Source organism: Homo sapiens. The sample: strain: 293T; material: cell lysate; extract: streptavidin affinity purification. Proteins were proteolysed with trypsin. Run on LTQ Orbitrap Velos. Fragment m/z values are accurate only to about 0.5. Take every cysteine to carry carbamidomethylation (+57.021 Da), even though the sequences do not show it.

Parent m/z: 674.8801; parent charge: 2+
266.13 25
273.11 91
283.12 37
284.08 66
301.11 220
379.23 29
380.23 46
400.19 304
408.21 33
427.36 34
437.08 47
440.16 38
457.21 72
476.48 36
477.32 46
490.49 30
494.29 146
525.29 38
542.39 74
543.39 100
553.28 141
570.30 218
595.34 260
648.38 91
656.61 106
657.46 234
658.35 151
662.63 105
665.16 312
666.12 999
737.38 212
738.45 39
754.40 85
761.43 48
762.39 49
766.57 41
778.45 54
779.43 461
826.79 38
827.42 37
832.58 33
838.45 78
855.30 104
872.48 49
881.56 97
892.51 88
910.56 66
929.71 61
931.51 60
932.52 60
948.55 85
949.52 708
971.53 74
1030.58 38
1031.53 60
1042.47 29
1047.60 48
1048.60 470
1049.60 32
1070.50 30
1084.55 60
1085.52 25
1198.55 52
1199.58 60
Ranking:
#1 NWVGILATNTQK(+4), 99%
Modified residues: a SILAC label on K12
Elemental formula: C60H93[2H]4N17O18
Monoisotopic mass: 1347.7449 Da
Precursor mass error: +0.6 ppm
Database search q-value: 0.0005
Protein match: Interferon-induced GTP-binding protein Mx2 (MX2, P20592)
Position in protein: 460-471
Neutral mass: 1347.746 Da
Ion assignments: 273.11 a2, 283.12 b2-H2O, 284.08 b2-NH3, 301.11 b2, 380.23 y3, 400.19 b3, 440.16 b4-NH3, 457.21 b4, 477.32 y4-NH3, 494.29 y4, 553.28 b5-NH3, 570.30 b5, 595.34 y5, 648.38 y6-H2O, 666.12 p-H2O^2, 737.38 b7-NH3, 738.45 b7-NH3 M+1, 754.40 b7, 761.43 y7-H2O, 762.39 y7-NH3, 779.43 y7, 827.42 a8, 838.45 b8-NH3, 855.30 b8, 892.51 y8, 931.51 y9-H2O, 949.52 y9, 1030.58 y10-H2O, 1031.53 y10-NH3, 1048.60 y10, 1049.60 y10 M+1, 1070.50 b10, 1198.55 b11